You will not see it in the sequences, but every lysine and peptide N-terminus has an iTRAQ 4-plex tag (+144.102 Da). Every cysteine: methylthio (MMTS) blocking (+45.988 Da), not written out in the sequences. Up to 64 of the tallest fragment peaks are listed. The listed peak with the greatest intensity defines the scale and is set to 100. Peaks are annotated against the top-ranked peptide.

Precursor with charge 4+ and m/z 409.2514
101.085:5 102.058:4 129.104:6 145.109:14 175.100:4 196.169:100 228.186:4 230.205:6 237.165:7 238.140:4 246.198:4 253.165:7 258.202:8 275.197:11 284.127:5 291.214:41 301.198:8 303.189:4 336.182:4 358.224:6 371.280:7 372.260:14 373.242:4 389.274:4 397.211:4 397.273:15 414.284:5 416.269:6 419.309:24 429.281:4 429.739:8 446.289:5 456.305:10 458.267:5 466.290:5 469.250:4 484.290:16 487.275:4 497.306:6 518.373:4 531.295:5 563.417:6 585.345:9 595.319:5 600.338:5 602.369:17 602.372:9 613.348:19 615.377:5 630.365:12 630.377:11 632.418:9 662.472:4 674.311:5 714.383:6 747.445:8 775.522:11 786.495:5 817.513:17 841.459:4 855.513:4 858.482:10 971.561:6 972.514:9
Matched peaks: 291.214 [y1]; 613.348 [b4-NH3]; 602.369 [a4]; 484.290 [b3-NH3]; 397.273 [b2-NH3]; 145.109 [whole tag]; 630.365 [b4]; 858.482 [b6]; 972.514 [b7]; 429.739 [b6^2]; 563.417 [y2]; 414.284 [b2]; 662.472 [y3]; 841.459 [b6-NH3]
Hits:
* LRSEIDNVKK, probability 99%
Molecular formula: C63[13C]9H128N19[15N]3O20 | Backbone bonds with an ion: 6 of 9 | Protein: Keratin, type II cytoskeletal 1 (KRT1, P04264) | Position in protein: 408-417

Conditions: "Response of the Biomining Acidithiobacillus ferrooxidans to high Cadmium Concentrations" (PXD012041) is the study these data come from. The sample material stems from Acidithiobacillus ferrooxidans ATCC 53993. The sample: strain: ATCC 53993; material: cells; itraq mix: control (114), adapted to 100 mM CdSO4 (115), 60 min shock in 75 mM CdSO4 (116). The enzyme used for digestion was trypsin. Acquisition instrument: TripleTOF 5600.